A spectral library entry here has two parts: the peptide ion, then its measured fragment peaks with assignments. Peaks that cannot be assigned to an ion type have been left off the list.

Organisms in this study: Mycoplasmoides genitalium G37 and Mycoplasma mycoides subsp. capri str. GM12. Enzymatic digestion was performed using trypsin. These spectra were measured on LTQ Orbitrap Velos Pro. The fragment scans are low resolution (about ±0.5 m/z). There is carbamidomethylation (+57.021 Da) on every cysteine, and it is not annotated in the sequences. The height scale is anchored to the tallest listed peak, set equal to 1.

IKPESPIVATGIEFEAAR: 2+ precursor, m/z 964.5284
722.43 (0.046) [y6]
730.93 (0.030) [y14²⁺]
864.60 (0.031) [b8]
892.52 (0.061) [y8]
908.18 (0.036) [y17²⁺]
993.60 (0.069) [y9]
1064.60 (0.132) [y10]
1163.69 (0.070) [y11]
1373.86 (0.223) [y13]
1460.78 (0.050) [y14]
1669.02 (0.076) [y16-H2O]
1687.03 (1.000) [y16]
1815.19 (0.086) [y17]
How sure: 99%

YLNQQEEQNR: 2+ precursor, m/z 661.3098
399.26 (0.233) [y3-H2O]
519.34 (0.220) [b4]
523.45 (1.000) [y8²⁺]
546.29 (0.585) [y4]
647.51 (0.306) [b5]
675.41 (0.679) [y5]
676.46 (0.252) [y5 M+1]
776.49 (0.255) [b6]
803.43 (0.727) [y6]
804.48 (0.209) [y6 M+1]
931.52 (0.369) [y7]
1028.52 (0.207) [y8-NH3]
1045.54 (0.774) [y8]
1046.68 (0.389) [y8 M+1]
How sure: 99%

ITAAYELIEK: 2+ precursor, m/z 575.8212
215.16 (0.112) [b2]
357.35 (0.065) [b4]
389.34 (0.076) [y3]
469.05 (0.052) [y8²⁺]
502.45 (0.105) [y4]
520.46 (0.069) [b5]
567.06 (0.321) [p-H2O²⁺]
631.55 (0.121) [y5]
632.61 (0.037) [y5 M+1]
649.57 (0.039) [b6]
744.55 (0.036) [b7-H2O]
762.65 (0.053) [b7]
794.65 (0.332) [y6]
795.62 (0.144) [y6 M+1]
857.74 (0.029) [b8-H2O]
865.58 (0.209) [y7]
866.63 (0.076) [y7 M+1]
875.73 (0.029) [b8]
936.71 (1.000) [y8]
937.71 (0.341) [y8 M+1]
986.69 (0.051) [b9-H2O]
987.78 (0.040) [b9-H2O M+1]
1004.72 (0.058) [b9]
1037.80 (0.199) [y9]
1038.85 (0.042) [y9 M+1]
How sure: 99%

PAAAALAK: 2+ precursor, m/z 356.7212
147.15 (0.036) [y1]
169.10 (0.200) [b2]
311.21 (0.048) [b4]
331.37 (0.022) [y3]
382.34 (0.046) [b5]
402.36 (0.083) [y4]
473.45 (0.136) [y5]
474.44 (0.028) [y5 M+1]
495.43 (0.066) [b6]
496.50 (0.018) [b6 M+1]
538.46 (0.031) [a7]
544.50 (1.000) [y6]
545.49 (0.214) [y6 M+1]
566.49 (0.087) [b7]
567.56 (0.020) [b7 M+1]
615.59 (0.477) [y7]
616.57 (0.107) [y7 M+1]
How sure: 99%